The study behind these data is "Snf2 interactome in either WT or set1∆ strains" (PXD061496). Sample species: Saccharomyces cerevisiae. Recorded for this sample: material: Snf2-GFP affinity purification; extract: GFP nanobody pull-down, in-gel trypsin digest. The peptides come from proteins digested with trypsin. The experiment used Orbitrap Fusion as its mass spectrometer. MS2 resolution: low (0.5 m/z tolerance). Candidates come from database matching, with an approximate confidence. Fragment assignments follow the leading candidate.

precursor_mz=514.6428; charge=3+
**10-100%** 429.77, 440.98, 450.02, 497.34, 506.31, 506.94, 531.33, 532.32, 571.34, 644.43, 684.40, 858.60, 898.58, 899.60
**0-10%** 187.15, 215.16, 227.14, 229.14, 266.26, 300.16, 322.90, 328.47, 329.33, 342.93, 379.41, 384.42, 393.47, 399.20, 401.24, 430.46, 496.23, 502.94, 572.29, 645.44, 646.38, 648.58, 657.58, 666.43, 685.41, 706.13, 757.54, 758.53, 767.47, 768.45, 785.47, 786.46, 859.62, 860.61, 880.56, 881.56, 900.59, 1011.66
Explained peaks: 531.33 y5, 266.26 y5²⁺, 644.43 y6 +L, 322.90 y6²⁺, 757.54 y7 +L, 379.41 y7²⁺, 858.60 y8 +T, 429.77 y8²⁺, 657.58 y12²⁺, 229.14 b2 +LD, 571.34 b5 +TQL, 684.40 b6 +I, 342.93 b6²⁺, 785.47 b7 +T, 393.47 b7²⁺, 898.58 b8 +L, 450.02 b8²⁺, 1011.66 b9 +L, 506.31 b9²⁺, 648.58 y12-H2O²⁺, 767.47 b7-H2O, 384.42 b7-H2O²⁺, 880.56 b8-H2O, 440.98 b8-H2O²⁺, 497.34 b9-H2O²⁺, 532.32 y5 iso1, 572.29 b5 iso1, 645.44 y6 iso1, 685.41 b6 iso1, 758.53 y7 iso1, 786.46 b7 iso1, 859.62 y8 iso1, 899.60 b8 iso1
Peptide call: LDTQLITLLPSSLK
Est. probability: 90%
Elemental formula: C70H124N16O22 | Precursor error: -0.7 ppm | Share of listed intensity explained: 86% | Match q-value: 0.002 | Protein's organism: Saccharomyces cerevisiae